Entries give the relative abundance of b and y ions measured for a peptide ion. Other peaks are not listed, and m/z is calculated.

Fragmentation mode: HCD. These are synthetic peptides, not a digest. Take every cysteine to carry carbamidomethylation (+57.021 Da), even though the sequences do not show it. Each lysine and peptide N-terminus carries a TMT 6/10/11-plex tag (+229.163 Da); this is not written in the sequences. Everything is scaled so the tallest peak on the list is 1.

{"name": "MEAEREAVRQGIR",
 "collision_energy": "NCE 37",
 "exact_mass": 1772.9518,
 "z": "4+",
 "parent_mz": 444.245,
 "peak_list": [[175.119, 0.79, "y1"], [288.203, 0.09, "y2"], [310.182, 0.04, "y8^3"], [315.196, 0.07, "y5^2"], [345.224, 0.45, "y3"], [361.211, 0.51, "b1"], [362.216, 0.41, "y9^3"], [364.730, 0.11, "y6^2"], [400.248, 0.56, "y7^2"], [405.230, 0.04, "y10^3"], [423.721, 0.24, "b5^2"], [428.909, 0.72, "y11^3"], [434.566, 0.22, "b9^3"], [464.770, 0.68, "y8^2"], [471.923, 0.17, "y12^3"], [473.283, 0.50, "y4"], [477.252, 0.06, "b10^3"], [488.242, 0.47, "b6^2"], [490.253, 1.00, "b2"], [496.259, 0.36, "b11^3"], [523.761, 0.74, "b7^2"], [533.954, 0.21, "b12^3"], [542.820, 0.03, "y9^2"], [561.290, 0.48, "b3"], [573.295, 0.32, "b8^2"], [607.342, 0.02, "y10^2"], [651.345, 0.10, "b9^2"], [690.333, 0.27, "b4"], [743.885, 0.03, "b11^2"], [1046.514, 0.01, "b7"]]}

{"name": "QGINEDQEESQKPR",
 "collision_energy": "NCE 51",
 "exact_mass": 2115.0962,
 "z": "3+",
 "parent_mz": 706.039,
 "peak_list": [[175.119, 0.37, "y1"], [272.172, 0.39, "y2"], [358.229, 0.62, "b1"], [415.250, 1.00, "b2"], [422.764, 0.04, "y5^2"], [528.334, 0.32, "b3"], [629.430, 0.03, "y3"], [642.377, 0.28, "b4"], [757.488, 0.01, "y4"], [771.420, 0.06, "b5"], [844.520, 0.04, "y5"], [886.447, 0.12, "b6"], [973.563, 0.02, "y6"], [1014.505, 0.02, "b7"], [1102.605, 0.01, "y7"]]}

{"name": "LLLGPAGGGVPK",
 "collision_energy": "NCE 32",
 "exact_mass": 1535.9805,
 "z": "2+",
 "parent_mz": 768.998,
 "peak_list": [[343.254, 0.37, "b1"], [376.276, 0.08, "y1"], [456.279, 0.02, "y8^2"], [456.338, 0.50, "b2"], [473.328, 1.00, "y2"], [484.790, 0.02, "y9^2"], [541.332, 0.02, "y10^2"], [569.422, 0.55, "b3"], [572.397, 0.04, "y3"], [597.874, 0.02, "y11^2"], [626.444, 0.36, "b4"], [629.418, 0.06, "y4"], [686.440, 0.08, "y5"], [743.461, 0.14, "y6"], [794.534, 0.08, "b6"], [814.498, 0.05, "y7"], [851.555, 0.04, "b7"], [908.577, 0.05, "b8"], [911.551, 0.34, "y8"], [965.598, 0.13, "b9"], [968.573, 0.56, "y9"], [1064.667, 0.35, "b10"], [1081.657, 0.24, "y10"], [1194.741, 0.17, "y11"]]}

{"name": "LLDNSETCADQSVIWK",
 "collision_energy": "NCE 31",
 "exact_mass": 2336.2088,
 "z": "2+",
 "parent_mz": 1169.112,
 "peak_list": [[343.254, 0.33, "b1"], [376.276, 0.57, "y1"], [456.338, 0.24, "b2"], [562.355, 1.00, "y2"], [571.365, 0.90, "b3"], [675.439, 0.62, "y3"], [685.408, 0.21, "b4"], [772.440, 0.14, "b5"], [774.508, 0.19, "y4"], [861.540, 0.26, "y5"], [901.483, 0.47, "b6"], [989.598, 0.67, "y6"], [1002.531, 0.27, "b7"], [1104.625, 0.25, "y7"], [1162.561, 0.18, "b8"], [1175.662, 0.20, "y8"], [1233.598, 0.23, "b9"], [1335.693, 0.23, "y9"], [1348.625, 0.86, "b10"], [1436.740, 0.32, "y10"], [1476.684, 0.21, "b11"], [1563.716, 0.22, "b12"], [1565.783, 0.11, "y11"], [1652.815, 0.14, "y12"], [1662.784, 0.34, "b13"], [1766.858, 0.38, "y13"], [1775.868, 0.39, "b14"], [1881.885, 0.13, "y14"], [1961.948, 0.12, "b15"]]}

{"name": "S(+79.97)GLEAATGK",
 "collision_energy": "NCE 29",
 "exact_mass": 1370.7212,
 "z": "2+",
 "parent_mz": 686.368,
 "peak_list": [[376.276, 0.30, "y1"], [397.169, 1.00, "b1"], [433.297, 0.57, "y2"], [454.190, 0.10, "b2"], [534.345, 0.63, "y3"], [567.274, 0.40, "b3"], [605.382, 0.62, "y4"], [676.419, 0.88, "y5"], [696.317, 0.51, "b4"], [767.354, 0.23, "b5"], [805.462, 0.35, "y6"], [838.391, 0.15, "b6"], [918.546, 0.09, "y7"], [975.567, 0.46, "y8"], [996.460, 0.02, "b8"]]}